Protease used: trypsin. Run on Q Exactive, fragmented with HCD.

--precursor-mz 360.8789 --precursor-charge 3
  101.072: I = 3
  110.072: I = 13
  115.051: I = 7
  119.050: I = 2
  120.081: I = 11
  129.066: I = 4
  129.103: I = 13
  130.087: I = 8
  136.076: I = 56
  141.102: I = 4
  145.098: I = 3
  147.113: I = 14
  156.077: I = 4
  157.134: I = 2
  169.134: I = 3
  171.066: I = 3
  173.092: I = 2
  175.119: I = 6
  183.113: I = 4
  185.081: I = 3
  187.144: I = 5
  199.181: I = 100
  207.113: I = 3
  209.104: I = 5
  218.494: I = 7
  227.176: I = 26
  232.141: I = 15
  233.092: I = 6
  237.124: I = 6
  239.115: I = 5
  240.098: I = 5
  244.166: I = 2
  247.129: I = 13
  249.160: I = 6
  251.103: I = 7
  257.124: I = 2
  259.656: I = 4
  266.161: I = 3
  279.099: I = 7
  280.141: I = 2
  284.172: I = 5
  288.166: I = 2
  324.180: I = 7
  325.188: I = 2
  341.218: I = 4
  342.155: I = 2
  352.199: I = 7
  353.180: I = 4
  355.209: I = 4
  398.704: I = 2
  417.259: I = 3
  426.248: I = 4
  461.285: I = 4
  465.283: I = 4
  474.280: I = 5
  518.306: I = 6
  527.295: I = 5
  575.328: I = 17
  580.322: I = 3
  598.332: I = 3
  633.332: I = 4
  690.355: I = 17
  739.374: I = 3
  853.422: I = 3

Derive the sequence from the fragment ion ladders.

Precursor m/z 360.8789 at 3+ works out to 1079.615 Da neutral mass.

y ladder, read from the C-terminal end, beginning with water plus a proton (19.018):
y1 147.113: +128.095 = K
y2 284.172: +137.059 = H
y3 355.209: +71.037 = A
y4 426.248: +71.039 = A
y5 527.295: +101.047 = T
y6 598.332: +71.037 = A
From the last y ion to the whole peptide (MH+): 482.29 = residues left unassigned

These singly charged ions give only part of the sequence: <482.29>ATAAHK.

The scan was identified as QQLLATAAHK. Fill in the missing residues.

QQLL accounts for the 482.29 gap (calc. 482.285).
Total: 1079.609 Da calculated, 1079.615 Da from the precursor.

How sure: 99%
Fragment matches: 147.11 (y1) | 129.10 (y1-H2O) | 110.07 (immonium H) | 130.09 (y1-NH3) | 352.20 (b3-H2O) | 527.30 (y5) | 239.12 (b2-H2O) | 240.10 (b2-NH3) | 284.17 (y2) | 465.28 (b4-H2O) | 355.21 (y3) | 426.25 (y4) | 353.18 (b3-NH3) | 598.33 (y6) | 266.16 (y2-H2O) | 101.07 (a1) | 580.32 (y6-H2O) | 257.12 (b2)